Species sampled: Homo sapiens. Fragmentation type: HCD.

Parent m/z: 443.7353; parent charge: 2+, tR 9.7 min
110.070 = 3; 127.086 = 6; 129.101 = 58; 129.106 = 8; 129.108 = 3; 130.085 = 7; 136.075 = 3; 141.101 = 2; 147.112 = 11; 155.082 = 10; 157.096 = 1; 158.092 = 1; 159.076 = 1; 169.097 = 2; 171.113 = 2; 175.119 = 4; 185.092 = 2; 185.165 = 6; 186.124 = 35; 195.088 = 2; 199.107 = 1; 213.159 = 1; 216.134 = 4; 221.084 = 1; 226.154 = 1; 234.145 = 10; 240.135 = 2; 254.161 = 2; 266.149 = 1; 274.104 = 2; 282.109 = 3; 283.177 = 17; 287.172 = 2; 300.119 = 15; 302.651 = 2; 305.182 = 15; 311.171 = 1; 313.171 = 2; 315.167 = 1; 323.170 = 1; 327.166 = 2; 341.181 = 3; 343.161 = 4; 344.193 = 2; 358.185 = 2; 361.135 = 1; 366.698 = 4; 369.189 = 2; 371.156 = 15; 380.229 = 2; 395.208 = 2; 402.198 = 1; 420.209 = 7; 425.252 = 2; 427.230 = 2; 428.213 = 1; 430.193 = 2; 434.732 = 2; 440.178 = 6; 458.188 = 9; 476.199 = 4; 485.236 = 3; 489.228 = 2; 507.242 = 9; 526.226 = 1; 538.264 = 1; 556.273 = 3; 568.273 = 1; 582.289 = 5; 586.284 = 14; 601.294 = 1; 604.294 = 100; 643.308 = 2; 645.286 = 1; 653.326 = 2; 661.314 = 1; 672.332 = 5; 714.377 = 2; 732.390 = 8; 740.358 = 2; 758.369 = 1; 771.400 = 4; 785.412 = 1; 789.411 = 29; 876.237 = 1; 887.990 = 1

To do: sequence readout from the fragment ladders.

In neutral form, the 2+ precursor at m/z 443.7353 has a mass of 885.456 Da.

With water plus a proton (19.018) as the starting point, the y ladder from the C-terminus reads:
y1 147.112: +128.094 = K
y2 234.145: +87.033 = S
y3 305.182: +71.037 = A
y4 420.209: +115.027 = D
y5 507.242: +87.033 = S
y6 604.294: +97.052 = P
y7 732.390: +128.096 = K
y8 789.411: +57.021 = G
MH+ - last y ion: 97.05 = P

b fragments, read from the N-terminus, starting with one proton (1.007):
b2 155.082: +154.075 = a gap (could be G + P, in either order)
b3 283.177: +128.095 = K
b4 380.229: +97.052 = P
b6 582.289: +202.060 = a gap (could be A + M, or D + S, in either order)
b7 653.326: +71.037 = A
b8 740.358: +87.032 = S
Taking water and the last b ion from MH+ leaves 128.09 = K

PGKPSDASK, calculated mass 885.456 Da, is the peptide that was matched.

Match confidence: 0.99
Fragment ions:
127.086 → a2+
129.101 → y1-H2O+
130.085 → y1-NH3+
147.112 → y1+
155.082 → b2+
157.096 → int PS-CO
159.076 → int AS
185.092 → int PS
186.124 → int GK
216.134 → y2-H2O+
226.154 → int KP
234.145 → y2+
266.149 → b3-NH3+
274.104 → int SDA
282.109 → int PSD-H2O
283.177 → b3+
287.172 → y3-H2O+
300.119 → int PSD
302.651 → y6++
305.182 → y3+
327.166 → b7++
358.185 → y7-NH3++
361.135 → int SDAS
366.698 → y7++
371.156 → int PSDA
380.229 → b4+
395.208 → y8++
402.198 → y4-H2O+
420.209 → y4+
428.213 → int KPSD
434.732 → parent-H2O++
458.188 → int PSDAS
489.228 → y5-H2O+
507.242 → y5+
582.289 → b6+
586.284 → y6-H2O+
604.294 → y6+
653.326 → b7+
714.377 → y7-H2O+
732.390 → y7+
740.358 → b8+
771.400 → y8-H2O+
789.411 → y8+